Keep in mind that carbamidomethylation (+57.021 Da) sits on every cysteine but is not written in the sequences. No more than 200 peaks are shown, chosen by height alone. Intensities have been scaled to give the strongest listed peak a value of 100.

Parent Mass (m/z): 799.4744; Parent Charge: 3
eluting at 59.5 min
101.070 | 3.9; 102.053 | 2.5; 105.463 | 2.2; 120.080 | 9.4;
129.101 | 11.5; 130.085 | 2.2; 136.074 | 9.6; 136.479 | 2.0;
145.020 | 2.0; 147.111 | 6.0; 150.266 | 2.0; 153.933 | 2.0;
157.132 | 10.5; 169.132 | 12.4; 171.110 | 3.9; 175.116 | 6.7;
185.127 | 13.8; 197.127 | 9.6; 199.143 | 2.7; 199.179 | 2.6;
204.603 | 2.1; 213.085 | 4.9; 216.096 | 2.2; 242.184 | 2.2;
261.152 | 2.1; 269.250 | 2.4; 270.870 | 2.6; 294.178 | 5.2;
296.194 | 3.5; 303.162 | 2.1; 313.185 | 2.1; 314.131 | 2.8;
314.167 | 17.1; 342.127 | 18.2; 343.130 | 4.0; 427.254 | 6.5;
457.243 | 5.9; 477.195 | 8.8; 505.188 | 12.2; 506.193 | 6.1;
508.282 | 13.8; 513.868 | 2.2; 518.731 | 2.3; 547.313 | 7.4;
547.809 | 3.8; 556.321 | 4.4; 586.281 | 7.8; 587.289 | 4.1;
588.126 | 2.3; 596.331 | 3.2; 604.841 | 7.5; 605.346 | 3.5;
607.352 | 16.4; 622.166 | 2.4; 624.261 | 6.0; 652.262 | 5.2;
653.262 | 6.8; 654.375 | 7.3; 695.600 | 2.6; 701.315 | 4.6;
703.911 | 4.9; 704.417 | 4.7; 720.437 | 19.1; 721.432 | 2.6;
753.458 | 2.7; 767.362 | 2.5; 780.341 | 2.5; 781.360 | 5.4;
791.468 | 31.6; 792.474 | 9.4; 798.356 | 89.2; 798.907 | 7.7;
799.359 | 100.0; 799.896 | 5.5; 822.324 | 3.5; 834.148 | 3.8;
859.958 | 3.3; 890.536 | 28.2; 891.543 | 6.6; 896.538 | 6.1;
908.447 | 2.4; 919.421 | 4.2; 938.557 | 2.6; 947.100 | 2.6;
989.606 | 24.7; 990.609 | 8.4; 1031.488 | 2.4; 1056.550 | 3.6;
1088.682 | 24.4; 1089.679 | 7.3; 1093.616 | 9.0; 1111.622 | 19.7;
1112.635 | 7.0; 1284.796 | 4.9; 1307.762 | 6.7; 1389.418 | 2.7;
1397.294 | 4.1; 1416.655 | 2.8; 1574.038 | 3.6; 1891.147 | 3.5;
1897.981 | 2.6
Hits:
- ALEILDKISQPVVVVAIVGLYR as its M+1 isotope (good)
PTMs: none
Chemical formula: C112H191N27O30
Matched intensity: 48%
Bond coverage: 14 of 21
Neutral mass: 2395.401 Da (M+1 peak)
Residues whose order the peaks leave open: A1-L2, L5-I8, S9-Q10, G19-Y21
Peaks accounted for: Imm-Q (101.07) | Imm-E (102.05) | Imm-Y (136.07) | a2 (157.13) | internal PV-CO (169.13) | internal VA (171.11) | y1 (175.12) | b2 (185.13) | internal PV (197.13) | internal VV (199.14) | internal SQ (216.10) | internal KI (242.18) | internal PVV (296.19) | b3 (314.17) | b4 (427.25) | y4 (508.28) | b10-H2O²⁺ (547.31) | b10²⁺ (556.32) | b11-NH3²⁺ (596.33) | b11²⁺ (604.84) | b11²⁺+i (605.35) | y5 (607.35) | b12²⁺ (654.38) | b13²⁺ (703.91) | b13²⁺+i (704.42) | y6 (720.44) | b14²⁺ (753.46) | y7 (791.47) | y7+i (792.47) | y8 (890.54) | y8+i (891.54) | b8 (896.54) | y9 (989.61) | y9+i (990.61) | y10 (1088.68) | y10+i (1089.68) | b10-H2O (1093.62) | b10 (1111.62) | b10+i (1112.64) | y12 (1284.80) | b12 (1307.76)

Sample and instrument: Derived from Homo sapiens. Protease: trypsin. Precursors were fragmented using HCD.